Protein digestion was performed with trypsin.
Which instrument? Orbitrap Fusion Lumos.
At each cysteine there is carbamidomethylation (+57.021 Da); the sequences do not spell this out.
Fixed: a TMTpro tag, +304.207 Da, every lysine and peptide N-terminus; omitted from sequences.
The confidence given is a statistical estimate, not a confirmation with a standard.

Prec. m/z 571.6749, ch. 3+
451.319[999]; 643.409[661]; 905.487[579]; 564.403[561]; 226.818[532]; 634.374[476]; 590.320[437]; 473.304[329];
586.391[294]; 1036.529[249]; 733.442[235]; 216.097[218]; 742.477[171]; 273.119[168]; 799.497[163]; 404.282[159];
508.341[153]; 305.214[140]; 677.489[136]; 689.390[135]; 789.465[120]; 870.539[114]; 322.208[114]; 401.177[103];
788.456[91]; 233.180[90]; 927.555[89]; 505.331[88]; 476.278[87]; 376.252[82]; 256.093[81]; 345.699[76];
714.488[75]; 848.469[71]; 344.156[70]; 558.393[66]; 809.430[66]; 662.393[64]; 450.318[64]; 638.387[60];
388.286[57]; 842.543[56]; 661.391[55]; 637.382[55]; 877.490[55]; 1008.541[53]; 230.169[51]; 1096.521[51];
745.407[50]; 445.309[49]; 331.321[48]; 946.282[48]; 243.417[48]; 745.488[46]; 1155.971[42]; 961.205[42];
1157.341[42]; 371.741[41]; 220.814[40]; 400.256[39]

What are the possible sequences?
VTEVN[Deamidated]GMLIK (confident, 99%)

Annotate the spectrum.
305.214 -> whole tag, 404.282 -> b1, 451.319 -> y1, 505.331 -> b2, 564.403 -> y2, 634.374 -> b3, 677.489 -> y3, 733.442 -> b4, 848.469 -> b5, 877.490 -> a6, 905.487 -> b6, 1008.541 -> a7, 1036.529 -> b7

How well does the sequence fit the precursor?
The expected m/z is 571.6753, making the error -0.6 ppm.

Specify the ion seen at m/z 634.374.
The ion b3 accounts for m/z 634.374: the first 3 residues (VTE), charge 1+.

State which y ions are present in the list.
y1, y2 and y3.